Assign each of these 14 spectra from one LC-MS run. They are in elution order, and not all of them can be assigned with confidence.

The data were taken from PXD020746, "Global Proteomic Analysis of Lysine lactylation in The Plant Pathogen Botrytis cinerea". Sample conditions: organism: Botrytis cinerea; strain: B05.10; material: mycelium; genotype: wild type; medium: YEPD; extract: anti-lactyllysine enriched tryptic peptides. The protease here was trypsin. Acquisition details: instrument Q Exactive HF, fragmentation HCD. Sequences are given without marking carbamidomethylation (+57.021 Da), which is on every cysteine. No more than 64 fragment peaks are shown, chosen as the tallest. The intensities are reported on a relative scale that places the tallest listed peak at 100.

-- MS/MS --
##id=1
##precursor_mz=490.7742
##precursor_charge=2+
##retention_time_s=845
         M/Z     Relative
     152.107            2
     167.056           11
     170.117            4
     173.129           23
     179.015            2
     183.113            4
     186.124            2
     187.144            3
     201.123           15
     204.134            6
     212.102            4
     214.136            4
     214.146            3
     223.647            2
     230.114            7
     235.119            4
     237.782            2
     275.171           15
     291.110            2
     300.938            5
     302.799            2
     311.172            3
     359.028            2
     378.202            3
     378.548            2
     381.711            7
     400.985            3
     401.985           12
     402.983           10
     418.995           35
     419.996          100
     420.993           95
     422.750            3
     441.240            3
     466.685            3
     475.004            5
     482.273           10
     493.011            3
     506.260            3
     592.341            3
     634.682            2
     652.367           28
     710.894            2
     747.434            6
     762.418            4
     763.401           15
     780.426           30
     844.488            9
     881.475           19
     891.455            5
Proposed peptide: VTQYK(+86.04)AGK (prob. 90%)
Modified residues: hydroxyisobutyrylation on K5
Calculated monoisotopic mass: 979.5338 Da
Share of listed intensity explained: 31%
Fragment assignments: 204.134 is y2, 275.171 is y3, 652.367 is y5, 780.426 is y6, 881.475 is y7, 441.240 is y7++, 201.123 is b2, 186.124 is y2-H2O, 763.401 is y6-NH3, 183.113 is b2-H2O, 311.172 is b3-H2O, 173.129 is a2, 506.260 is int(QYK(+86.04))

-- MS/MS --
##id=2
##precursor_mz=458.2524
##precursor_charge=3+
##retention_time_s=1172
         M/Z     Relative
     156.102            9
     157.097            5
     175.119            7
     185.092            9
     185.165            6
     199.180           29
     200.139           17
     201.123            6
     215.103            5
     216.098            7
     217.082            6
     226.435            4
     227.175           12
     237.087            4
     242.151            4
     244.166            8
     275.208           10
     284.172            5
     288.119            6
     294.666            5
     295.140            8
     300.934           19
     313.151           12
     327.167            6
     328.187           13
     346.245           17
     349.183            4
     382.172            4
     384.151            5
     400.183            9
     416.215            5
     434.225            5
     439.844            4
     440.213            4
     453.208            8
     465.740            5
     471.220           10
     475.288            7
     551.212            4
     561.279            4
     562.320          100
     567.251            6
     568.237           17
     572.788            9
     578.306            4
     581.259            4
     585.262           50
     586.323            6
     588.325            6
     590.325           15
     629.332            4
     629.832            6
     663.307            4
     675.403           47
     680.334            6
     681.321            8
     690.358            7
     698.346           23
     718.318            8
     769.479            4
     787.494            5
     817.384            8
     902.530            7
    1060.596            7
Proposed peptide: ILVDIVHCHHK picked at isotope +2 (prob. 90%)
Modified residues: only the fixed ones
Calculated monoisotopic mass: 1369.7289 Da
Share of listed intensity explained: 13%
Fragment assignments: 284.172 is y2, 581.259 is y4, 718.318 is y5, 817.384 is y6, 465.740 is y7++, 572.788 is y9++, 629.332 is y10++, 227.175 is b2, 199.180 is a2, 629.832 is y10++ isotope

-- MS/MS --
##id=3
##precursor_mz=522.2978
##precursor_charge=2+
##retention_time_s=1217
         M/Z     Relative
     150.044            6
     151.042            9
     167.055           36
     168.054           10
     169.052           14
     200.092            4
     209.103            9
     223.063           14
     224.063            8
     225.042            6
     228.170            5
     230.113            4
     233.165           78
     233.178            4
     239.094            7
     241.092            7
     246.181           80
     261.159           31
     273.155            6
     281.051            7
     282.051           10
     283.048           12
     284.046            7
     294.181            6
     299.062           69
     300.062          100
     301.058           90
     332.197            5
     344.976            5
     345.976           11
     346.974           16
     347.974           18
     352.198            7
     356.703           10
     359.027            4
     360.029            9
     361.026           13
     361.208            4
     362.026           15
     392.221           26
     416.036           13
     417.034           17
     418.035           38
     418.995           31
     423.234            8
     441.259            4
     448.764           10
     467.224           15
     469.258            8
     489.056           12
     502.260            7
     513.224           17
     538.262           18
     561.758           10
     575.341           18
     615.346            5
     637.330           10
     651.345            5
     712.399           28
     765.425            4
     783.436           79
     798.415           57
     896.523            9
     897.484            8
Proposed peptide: FLAHK(+86.04)DVK (prob. 90%)
Modified residues: hydroxyisobutyrylation on K5
Calculated monoisotopic mass: 1042.5811 Da
Share of listed intensity explained: 42%
Fragment assignments: 246.181 is y2, 361.208 is y3, 575.341 is y4, 712.399 is y5, 356.703 is y5++, 783.436 is y6, 392.221 is y6++, 896.523 is y7, 448.764 is y7++, 261.159 is b2, 332.197 is b3, 469.258 is b4, 798.415 is b6, 897.484 is b7, 228.170 is y2-H2O, 765.425 is y6-H2O, 233.165 is a2, 441.259 is a4, 423.234 is int(AHK(+86.04)), 467.224 is int(HK(+86.04)D), 538.262 is int(AHK(+86.04)D)

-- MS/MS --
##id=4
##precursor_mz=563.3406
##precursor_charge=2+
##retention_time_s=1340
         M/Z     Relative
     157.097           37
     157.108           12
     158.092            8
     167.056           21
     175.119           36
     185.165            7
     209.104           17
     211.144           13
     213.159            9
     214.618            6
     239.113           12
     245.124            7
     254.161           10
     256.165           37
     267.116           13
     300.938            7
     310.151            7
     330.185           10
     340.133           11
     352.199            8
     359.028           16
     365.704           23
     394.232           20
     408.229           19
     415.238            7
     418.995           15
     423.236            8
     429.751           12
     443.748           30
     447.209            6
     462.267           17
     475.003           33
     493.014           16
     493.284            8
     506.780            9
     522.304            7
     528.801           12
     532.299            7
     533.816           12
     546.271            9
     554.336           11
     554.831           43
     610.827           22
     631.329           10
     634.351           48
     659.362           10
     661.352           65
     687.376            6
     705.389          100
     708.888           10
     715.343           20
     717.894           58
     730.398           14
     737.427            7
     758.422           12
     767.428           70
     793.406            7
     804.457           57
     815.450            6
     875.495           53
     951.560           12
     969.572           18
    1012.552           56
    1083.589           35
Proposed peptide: RPEIQIK(+86.04)R (prob. 40%)
Fragment assignments: 175.119 is y1, 969.572 is y7, 254.161 is b2, 737.427 is b6, 951.560 is b7, 157.108 is y1-H2O, 158.092 is y1-NH3, 554.336 is p-H2O++, 554.831 is p-NH3++

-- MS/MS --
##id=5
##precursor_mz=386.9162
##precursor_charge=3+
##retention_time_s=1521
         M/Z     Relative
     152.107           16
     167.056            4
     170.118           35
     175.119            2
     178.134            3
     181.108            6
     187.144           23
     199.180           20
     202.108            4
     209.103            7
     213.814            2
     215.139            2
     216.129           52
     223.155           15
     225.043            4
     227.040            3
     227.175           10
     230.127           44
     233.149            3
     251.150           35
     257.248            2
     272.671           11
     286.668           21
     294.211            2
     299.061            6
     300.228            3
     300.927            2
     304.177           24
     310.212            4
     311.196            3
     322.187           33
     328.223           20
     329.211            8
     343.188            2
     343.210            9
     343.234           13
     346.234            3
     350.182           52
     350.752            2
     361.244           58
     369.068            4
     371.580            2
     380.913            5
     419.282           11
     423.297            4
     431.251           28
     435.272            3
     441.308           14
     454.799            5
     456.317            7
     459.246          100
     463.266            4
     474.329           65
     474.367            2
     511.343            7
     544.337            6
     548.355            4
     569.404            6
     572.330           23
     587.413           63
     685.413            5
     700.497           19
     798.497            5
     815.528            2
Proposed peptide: HLAHLLLKK(+86.04) (prob. 70%) / HLAHLLLK(+86.04)K (prob. 20%)
These differ only in where the modification sits.
Fragment assignments, taking the likeliest candidate: 233.149 is y1, 361.244 is y2, 474.329 is y3, 587.413 is y4, 294.211 is y4++, 700.497 is y5, 350.752 is y5++, 419.282 is y6++, 454.799 is y7++, 511.343 is y8++, 251.150 is b2, 322.187 is b3, 459.246 is b4, 230.127 is b4++, 572.330 is b5, 286.668 is b5++, 685.413 is b6, 343.210 is b6++, 798.497 is b7, 215.139 is y1-H2O, 343.234 is y2-H2O, 456.317 is y3-H2O, 569.404 is y4-H2O, 304.177 is b3-H2O, 223.155 is a2, 431.251 is a4, 544.337 is a5, 380.913 is p-H2O+++, 181.108 is int(AH-CO), 199.180 is int(LL-CO), 209.103 is int(AH), 227.175 is int(LL), 435.272 is int(LAHL)

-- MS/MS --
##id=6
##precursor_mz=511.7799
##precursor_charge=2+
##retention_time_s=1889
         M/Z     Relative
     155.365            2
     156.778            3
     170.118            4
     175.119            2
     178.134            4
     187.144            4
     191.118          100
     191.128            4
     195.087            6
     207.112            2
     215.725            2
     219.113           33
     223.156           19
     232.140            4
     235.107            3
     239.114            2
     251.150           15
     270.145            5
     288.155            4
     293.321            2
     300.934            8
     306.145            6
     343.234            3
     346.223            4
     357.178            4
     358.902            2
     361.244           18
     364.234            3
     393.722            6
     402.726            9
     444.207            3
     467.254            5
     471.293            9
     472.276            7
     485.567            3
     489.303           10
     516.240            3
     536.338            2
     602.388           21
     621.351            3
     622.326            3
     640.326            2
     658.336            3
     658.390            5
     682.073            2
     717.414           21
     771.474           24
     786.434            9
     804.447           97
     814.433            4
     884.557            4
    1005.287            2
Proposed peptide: AFSDLQK(+86.04)K (prob. 80%) / AFSDLQKK(+86.04) (prob. 10%)
These differ only in where the modification sits.
Fragment assignments, taking the likeliest candidate: 361.244 is y2, 489.303 is y3, 602.388 is y4, 717.414 is y5, 804.447 is y6, 402.726 is y6++, 219.113 is b2, 306.145 is b3, 343.234 is y2-H2O, 471.293 is y3-H2O, 472.276 is y3-NH3, 786.434 is y6-H2O, 393.722 is y6-H2O++, 467.254 is y7-H2O++, 191.118 is a2, 207.112 is int(FS-CO), 235.107 is int(FS), 357.178 is int(DLQ), 444.207 is int(SDLQ)

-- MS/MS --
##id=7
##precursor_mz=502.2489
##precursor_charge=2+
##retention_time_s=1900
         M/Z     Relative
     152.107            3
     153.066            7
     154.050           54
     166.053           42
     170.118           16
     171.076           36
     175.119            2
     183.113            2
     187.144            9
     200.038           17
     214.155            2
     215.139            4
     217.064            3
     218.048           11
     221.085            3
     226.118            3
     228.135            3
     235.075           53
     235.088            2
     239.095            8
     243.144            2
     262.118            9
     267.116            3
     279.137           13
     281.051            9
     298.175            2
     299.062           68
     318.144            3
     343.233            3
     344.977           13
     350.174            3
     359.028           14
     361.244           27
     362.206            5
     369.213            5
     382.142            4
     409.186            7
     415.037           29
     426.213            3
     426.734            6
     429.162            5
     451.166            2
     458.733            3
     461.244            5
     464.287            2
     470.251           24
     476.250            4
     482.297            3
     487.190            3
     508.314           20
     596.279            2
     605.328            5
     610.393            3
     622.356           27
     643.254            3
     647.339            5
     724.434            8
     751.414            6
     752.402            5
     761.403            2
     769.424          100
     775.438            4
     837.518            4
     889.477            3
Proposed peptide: SM(+15.99)FNFK(+86.04)K (prob. 85%)
Modified residues: oxidation on M2 and hydroxyisobutyrylation on K6
Calculated monoisotopic mass: 1002.4845 Da
Share of listed intensity explained: 44%
Fragment assignments: 361.244 is y2, 508.314 is y3, 622.356 is y4, 769.424 is y5, 458.733 is y6++, 235.075 is b2, 382.142 is b3, 643.254 is b5, 343.233 is y2-H2O, 605.328 is y4-NH3, 752.402 is y5-NH3, 426.734 is y6-CH4SO++, 171.076 is b2-CH4SO, 217.064 is b2-H2O, 318.144 is b3-CH4SO, 470.251 is p-CH4SO++, 409.186 is int(FNF), 476.250 is int(NFK(+86.04))

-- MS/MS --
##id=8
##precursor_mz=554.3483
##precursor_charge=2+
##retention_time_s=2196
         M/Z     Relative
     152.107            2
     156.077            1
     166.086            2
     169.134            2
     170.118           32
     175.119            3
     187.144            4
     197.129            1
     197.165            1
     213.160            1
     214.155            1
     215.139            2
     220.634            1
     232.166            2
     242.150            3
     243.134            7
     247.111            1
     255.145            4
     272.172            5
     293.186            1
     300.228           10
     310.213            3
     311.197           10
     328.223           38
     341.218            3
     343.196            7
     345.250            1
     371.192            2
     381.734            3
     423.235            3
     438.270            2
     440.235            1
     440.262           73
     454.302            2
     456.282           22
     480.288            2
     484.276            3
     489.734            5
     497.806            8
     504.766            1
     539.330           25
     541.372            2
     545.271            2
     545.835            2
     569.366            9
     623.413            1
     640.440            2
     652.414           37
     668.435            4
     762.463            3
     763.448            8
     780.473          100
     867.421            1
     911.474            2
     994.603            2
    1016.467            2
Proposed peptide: LK(+86.04)QLVPAPR (prob. 90%)
Modified residues: hydroxyisobutyrylation on K2
Calculated monoisotopic mass: 1106.6812 Da
Share of listed intensity explained: 82%
Fragment assignments: 175.119 is y1, 272.172 is y2, 440.262 is y4, 220.634 is y4++, 539.330 is y5, 652.414 is y6, 780.473 is y7, 994.603 is y8, 497.806 is y8++, 328.223 is b2, 456.282 is b3, 569.366 is b4, 668.435 is b5, 255.145 is y2-NH3, 423.235 is y4-NH3, 763.448 is y7-NH3, 310.213 is b2-H2O, 311.197 is b2-NH3, 438.270 is b3-H2O, 300.228 is a2, 541.372 is a4, 640.440 is a5, 545.835 is p-NH3++, 169.134 is int(VP-CO), 197.129 is int(VP), 213.160 is int(LV), 214.155 is int(QL-CO), 242.150 is int(QL), 341.218 is int(QLV), 343.196 is int(K(+86.04)Q)

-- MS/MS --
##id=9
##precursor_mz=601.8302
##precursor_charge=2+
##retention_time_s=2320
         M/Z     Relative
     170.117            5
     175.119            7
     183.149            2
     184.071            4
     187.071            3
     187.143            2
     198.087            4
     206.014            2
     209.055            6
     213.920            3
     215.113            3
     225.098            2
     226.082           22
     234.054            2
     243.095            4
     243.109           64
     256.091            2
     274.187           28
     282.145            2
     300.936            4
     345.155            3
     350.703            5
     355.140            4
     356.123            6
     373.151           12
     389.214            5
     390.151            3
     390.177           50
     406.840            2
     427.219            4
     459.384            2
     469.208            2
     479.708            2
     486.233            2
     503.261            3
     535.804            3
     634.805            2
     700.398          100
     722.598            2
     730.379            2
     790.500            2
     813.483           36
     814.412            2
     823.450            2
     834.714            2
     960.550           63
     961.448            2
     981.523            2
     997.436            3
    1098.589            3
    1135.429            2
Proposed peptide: NQFLPK(+86.04)DVR (prob. 90%)
Modified residues: hydroxyisobutyrylation on K6
Calculated monoisotopic mass: 1201.6455 Da
Share of listed intensity explained: 81%
Fragment assignments: 175.119 is y1, 274.187 is y2, 389.214 is y3, 700.398 is y5, 350.703 is y5++, 813.483 is y6, 960.550 is y7, 243.109 is b2, 390.177 is b3, 503.261 is b4, 535.804 is y8-H2O++, 225.098 is b2-H2O, 226.082 is b2-NH3, 373.151 is b3-NH3, 486.233 is b4-NH3, 215.113 is a2, 427.219 is int(PK(+86.04)D)

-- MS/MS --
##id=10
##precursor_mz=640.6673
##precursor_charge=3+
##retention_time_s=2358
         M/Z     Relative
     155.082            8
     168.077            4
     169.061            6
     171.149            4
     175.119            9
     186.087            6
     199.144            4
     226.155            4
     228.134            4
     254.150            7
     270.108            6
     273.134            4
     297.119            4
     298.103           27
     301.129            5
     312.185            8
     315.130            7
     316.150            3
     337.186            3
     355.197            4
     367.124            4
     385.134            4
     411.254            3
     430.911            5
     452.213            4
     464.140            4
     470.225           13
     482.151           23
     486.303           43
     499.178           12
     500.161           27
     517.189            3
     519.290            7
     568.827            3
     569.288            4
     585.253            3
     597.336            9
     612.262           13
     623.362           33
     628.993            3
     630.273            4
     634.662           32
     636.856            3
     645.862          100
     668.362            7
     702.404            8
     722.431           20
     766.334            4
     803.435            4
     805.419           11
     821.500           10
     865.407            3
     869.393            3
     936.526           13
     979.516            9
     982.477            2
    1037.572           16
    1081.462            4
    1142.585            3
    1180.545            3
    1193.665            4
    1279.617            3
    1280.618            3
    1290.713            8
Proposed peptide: QGESDIPGVTDVVHPK(+86.04)R (prob. 90%)
Modified residues: hydroxyisobutyrylation on K16
Calculated monoisotopic mass: 1918.9749 Da
Share of listed intensity explained: 82%
Fragment assignments: 175.119 is y1, 486.303 is y3, 623.362 is y4, 312.185 is y4++, 722.431 is y5, 821.500 is y6, 411.254 is y6++, 936.526 is y7, 1037.572 is y8, 519.290 is y8++, 568.827 is y9++, 1193.665 is y10, 597.336 is y10++, 1290.713 is y11, 645.862 is y11++, 702.404 is y12++, 803.435 is y14++, 186.087 is b2, 315.130 is b3, 517.189 is b5, 630.273 is b6, 636.856 is y11-H2O++, 168.077 is b2-H2O, 169.061 is b2-NH3, 297.119 is b3-H2O, 298.103 is b3-NH3, 385.134 is b4-NH3, 499.178 is b5-H2O, 500.161 is b5-NH3, 612.262 is b6-H2O, 766.334 is b8-H2O, 865.407 is b9-H2O, 1180.545 is b12-H2O, 1279.617 is b13-H2O, 634.662 is p-H2O+++, 155.082 is int(PG), 171.149 is int(VV-CO), 199.144 is int(VV), 254.150 is int(PGV), 316.150 is int(SDI), 355.197 is int(PGVT), 470.225 is int(PGVTD), 1280.618 is b13-H2O isotope

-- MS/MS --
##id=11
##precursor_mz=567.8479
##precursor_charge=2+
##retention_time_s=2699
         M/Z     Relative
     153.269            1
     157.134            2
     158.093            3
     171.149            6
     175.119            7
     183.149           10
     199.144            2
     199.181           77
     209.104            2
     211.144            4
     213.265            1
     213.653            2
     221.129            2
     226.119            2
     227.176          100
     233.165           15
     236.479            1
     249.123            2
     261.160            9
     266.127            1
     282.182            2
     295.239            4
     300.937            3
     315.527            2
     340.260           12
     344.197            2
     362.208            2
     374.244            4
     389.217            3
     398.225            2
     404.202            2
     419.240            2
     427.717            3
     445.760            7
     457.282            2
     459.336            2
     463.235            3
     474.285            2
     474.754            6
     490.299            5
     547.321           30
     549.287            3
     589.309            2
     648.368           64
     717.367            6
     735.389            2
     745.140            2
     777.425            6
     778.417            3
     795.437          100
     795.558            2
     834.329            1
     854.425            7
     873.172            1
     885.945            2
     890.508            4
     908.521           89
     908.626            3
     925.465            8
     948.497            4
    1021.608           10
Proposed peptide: ILIFTGTK(+86.04)R (prob. 90%)
Modified residues: hydroxyisobutyrylation on K8
Calculated monoisotopic mass: 1133.6808 Da
Share of listed intensity explained: 83%
Fragment assignments: 175.119 is y1, 490.299 is y3, 547.321 is y4, 648.368 is y5, 795.437 is y6, 398.225 is y6++, 908.521 is y7, 1021.608 is y8, 227.176 is b2, 340.260 is b3, 158.093 is y1-NH3, 777.425 is y6-H2O, 778.417 is y6-NH3, 389.217 is y6-H2O++, 890.508 is y7-H2O, 445.760 is y7-H2O++, 199.181 is a2, 221.129 is int(FT-CO), 233.165 is int(IF-CO), 249.123 is int(FT), 261.160 is int(IF), 344.197 is int(IFT-H2O), 362.208 is int(IFT), 374.244 is int(LIF)

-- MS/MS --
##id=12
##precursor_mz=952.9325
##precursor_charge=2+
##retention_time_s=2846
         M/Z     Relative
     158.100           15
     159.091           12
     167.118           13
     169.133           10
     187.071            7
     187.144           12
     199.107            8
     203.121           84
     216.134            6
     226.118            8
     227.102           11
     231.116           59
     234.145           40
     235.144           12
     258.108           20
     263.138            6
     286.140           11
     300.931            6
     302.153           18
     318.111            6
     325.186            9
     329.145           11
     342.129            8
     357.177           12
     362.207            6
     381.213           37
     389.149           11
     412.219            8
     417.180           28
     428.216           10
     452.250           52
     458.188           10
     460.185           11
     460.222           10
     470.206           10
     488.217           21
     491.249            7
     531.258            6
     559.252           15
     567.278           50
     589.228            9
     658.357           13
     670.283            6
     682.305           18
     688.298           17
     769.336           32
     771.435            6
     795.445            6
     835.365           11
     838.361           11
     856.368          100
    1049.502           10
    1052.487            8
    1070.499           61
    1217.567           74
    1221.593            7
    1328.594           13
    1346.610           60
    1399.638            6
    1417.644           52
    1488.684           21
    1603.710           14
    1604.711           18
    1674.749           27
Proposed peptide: MVADAAEFK(+86.04)SSDDAFSK (prob. 90%)
Modified residues: hydroxyisobutyrylation on K9
Calculated monoisotopic mass: 1903.8510 Da
Share of listed intensity explained: 82%
Fragment assignments: 234.145 is y2, 381.213 is y3, 452.250 is y4, 567.278 is y5, 682.305 is y6, 769.336 is y7, 856.368 is y8, 1070.499 is y9, 1217.567 is y10, 1346.610 is y11, 1417.644 is y12, 1488.684 is y13, 1603.710 is y14, 1674.749 is y15, 231.116 is b2, 302.153 is b3, 417.180 is b4, 488.217 is b5, 559.252 is b6, 688.298 is b7, 835.365 is b8, 1049.502 is b9, 216.134 is y2-H2O, 838.361 is y8-H2O, 1052.487 is y9-H2O, 1328.594 is y11-H2O, 1399.638 is y12-H2O, 470.206 is b5-H2O, 670.283 is b7-H2O, 203.121 is a2, 460.222 is a5, 531.258 is a6, 187.071 is int(AD), 258.108 is int(ADA), 286.140 is int(VAD), 329.145 is int(ADAA), 357.177 is int(VADA), 362.207 is int(FK(+86.04)), 491.249 is int(EFK(+86.04)), 1604.711 is y14 isotope

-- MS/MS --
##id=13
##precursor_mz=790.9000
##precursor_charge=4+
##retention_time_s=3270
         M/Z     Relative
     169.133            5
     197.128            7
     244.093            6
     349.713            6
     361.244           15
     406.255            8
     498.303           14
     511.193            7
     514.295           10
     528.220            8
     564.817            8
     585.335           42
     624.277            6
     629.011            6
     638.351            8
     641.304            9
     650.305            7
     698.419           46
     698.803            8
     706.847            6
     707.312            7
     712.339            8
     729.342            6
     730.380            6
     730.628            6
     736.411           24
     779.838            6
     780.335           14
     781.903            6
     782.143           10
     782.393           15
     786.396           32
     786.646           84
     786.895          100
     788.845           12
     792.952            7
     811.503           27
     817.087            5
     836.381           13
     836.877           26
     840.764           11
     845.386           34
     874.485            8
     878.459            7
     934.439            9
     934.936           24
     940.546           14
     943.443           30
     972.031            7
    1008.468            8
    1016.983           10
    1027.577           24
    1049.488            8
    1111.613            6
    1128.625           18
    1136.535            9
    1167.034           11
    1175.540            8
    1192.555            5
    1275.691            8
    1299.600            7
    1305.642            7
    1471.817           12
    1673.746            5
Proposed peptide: QDFHIAGESYAGHYIPVFTSEILSHK(+86.04)K (prob. 90%)
Modified residues: hydroxyisobutyrylation on K26
Calculated monoisotopic mass: 3159.5665 Da
Share of listed intensity explained: 88%
Fragment assignments: 361.244 is y2, 498.303 is y3, 585.335 is y4, 698.419 is y5, 349.713 is y5++, 811.503 is y6, 406.255 is y6++, 940.546 is y7, 1027.577 is y8, 514.295 is y8++, 1128.625 is y9, 564.817 is y9++, 1275.691 is y10, 638.351 is y10++, 1471.817 is y12, 736.411 is y12++, 792.952 is y13++, 874.485 is y14++, 629.011 is y15+++, 817.087 is y21+++, 840.764 is y22+++, 878.459 is y23+++, 244.093 is b2, 528.220 is b4, 641.304 is b5, 712.339 is b6, 707.312 is b13++, 788.845 is b14++, 845.386 is b15++, 943.443 is b17++, 1016.983 is b18++, 1175.540 is b21++, 511.193 is b4-NH3, 624.277 is b5-NH3, 698.803 is b13-NH3++, 779.838 is b14-H2O++, 780.335 is b14-NH3++, 836.381 is b15-H2O++, 836.877 is b15-NH3++, 934.439 is b17-H2O++, 934.936 is b17-NH3++, 1008.468 is b18-NH3++, 1167.034 is b21-NH3++, 786.396 is p-H2O++++, 786.646 is p-NH3++++, 169.133 is int(PV-CO), 197.128 is int(PV), 786.895 is p-NH3++++ isotope

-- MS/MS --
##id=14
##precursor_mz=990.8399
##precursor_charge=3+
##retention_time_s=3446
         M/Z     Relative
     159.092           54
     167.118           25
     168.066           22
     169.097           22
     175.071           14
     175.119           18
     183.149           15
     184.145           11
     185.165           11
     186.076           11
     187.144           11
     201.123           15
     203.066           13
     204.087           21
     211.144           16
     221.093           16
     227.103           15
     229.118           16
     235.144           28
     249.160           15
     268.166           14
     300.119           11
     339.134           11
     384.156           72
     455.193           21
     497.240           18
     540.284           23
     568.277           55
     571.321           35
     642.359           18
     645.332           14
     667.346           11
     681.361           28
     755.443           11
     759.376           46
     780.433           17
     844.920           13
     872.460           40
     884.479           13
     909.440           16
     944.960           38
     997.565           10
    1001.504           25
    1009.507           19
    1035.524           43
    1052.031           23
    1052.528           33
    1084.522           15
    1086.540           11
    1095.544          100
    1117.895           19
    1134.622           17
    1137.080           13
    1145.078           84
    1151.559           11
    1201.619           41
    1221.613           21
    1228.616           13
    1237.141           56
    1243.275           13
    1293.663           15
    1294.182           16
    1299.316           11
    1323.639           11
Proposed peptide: GYYIAIVSTIAETDSNHHLELAPGLER picked at isotope +1 (prob. 99%)
Modified residues: none
Calculated monoisotopic mass: 2968.4931 Da
Share of listed intensity explained: 57%
Fragment assignments: 175.119 is y1, 571.321 is y5, 642.359 is y6, 755.443 is y7, 884.479 is y8, 997.565 is y9, 1134.622 is y10, 844.920 is y15++, 909.440 is y16++, 944.960 is y17++, 1001.504 is y18++, 1052.031 is y19++, 1095.544 is y20++, 1145.078 is y21++, 1201.619 is y22++, 1237.141 is y23++, 221.093 is b2, 384.156 is b3, 497.240 is b4, 568.277 is b5, 681.361 is b6, 780.433 is b7, 1086.540 is y20-H2O++, 1228.616 is y23-NH3++, 540.284 is a5, 169.097 is int(AP), 175.071 is int(DS-CO), 203.066 is int(DS), 268.166 is int(PGL), 1052.528 is y19++ isotope